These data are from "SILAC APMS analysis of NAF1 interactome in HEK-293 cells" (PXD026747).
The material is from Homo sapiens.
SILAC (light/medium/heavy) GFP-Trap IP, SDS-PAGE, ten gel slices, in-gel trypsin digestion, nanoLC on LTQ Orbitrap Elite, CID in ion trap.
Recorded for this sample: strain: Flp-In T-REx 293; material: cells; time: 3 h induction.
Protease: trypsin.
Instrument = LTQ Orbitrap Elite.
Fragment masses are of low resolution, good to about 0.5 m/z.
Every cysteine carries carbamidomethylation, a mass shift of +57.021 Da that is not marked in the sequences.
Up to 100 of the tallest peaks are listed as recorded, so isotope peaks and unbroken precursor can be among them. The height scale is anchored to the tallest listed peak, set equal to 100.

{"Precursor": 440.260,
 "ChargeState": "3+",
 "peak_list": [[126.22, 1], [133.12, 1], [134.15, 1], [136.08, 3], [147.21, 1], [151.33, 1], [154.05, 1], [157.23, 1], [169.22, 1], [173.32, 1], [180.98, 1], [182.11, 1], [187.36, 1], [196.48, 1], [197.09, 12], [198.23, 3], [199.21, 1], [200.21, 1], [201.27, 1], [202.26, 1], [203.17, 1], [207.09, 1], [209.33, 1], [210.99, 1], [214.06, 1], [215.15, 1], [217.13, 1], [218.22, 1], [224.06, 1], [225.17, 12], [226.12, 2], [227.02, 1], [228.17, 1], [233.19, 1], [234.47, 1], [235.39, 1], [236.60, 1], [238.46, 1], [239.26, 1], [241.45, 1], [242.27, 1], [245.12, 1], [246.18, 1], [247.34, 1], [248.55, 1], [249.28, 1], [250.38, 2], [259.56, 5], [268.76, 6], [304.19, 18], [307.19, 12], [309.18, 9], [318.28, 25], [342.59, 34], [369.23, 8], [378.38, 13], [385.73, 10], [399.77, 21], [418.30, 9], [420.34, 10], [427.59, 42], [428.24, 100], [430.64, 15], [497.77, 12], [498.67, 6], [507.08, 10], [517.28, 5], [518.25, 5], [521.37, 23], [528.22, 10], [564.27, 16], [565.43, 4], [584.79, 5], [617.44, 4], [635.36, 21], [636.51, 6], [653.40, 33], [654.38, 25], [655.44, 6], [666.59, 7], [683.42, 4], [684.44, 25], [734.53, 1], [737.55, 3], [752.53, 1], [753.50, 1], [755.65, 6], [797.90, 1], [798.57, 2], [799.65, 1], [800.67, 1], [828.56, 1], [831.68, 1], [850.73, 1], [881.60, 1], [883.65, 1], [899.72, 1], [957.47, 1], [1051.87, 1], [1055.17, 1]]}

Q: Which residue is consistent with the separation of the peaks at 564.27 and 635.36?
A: The two peaks differ by 71.09; this matches alanine (A), residue mass 71.04.

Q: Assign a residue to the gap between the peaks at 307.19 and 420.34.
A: Taking the difference yields 113.15, in agreement with leucine or isoleucine (L/I), residue mass 113.08.

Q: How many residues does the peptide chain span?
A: Number of residues: 12.

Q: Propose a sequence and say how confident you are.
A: EHALLAYTLGVK[+4.0251] [99%]

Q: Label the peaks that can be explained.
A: 307.19 -> y3; 420.34 -> y4; 521.37 -> y5; 684.44 -> y6; 342.59 -> y6²⁺; 755.65 -> y7; 378.38 -> y7²⁺; 564.27 -> b5; 635.36 -> b6; 318.28 -> b6²⁺; 399.77 -> b7²⁺; 507.08 -> b9²⁺; 584.79 -> b11²⁺; 737.55 -> y7-H2O; 369.23 -> y7-H2O²⁺; 617.44 -> b6-H2O; 309.18 -> b6-H2O²⁺; 497.77 -> b9-H2O²⁺; 136.08 -> imm Y; 565.43 -> b5 iso1; 636.51 -> b6 iso1

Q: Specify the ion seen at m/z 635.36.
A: That peak, m/z 635.36, is b6: the first 6 residues (EHALLA), charge 1+.

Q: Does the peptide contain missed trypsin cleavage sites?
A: The peptide contains none.

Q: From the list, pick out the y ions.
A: y3, y4, y5, y6 and y7.

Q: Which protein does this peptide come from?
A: Elongation factor 1-alpha 1 (EEF1A1, P68104), residues 135 to 146 (other genes whose proteins hold it: 2).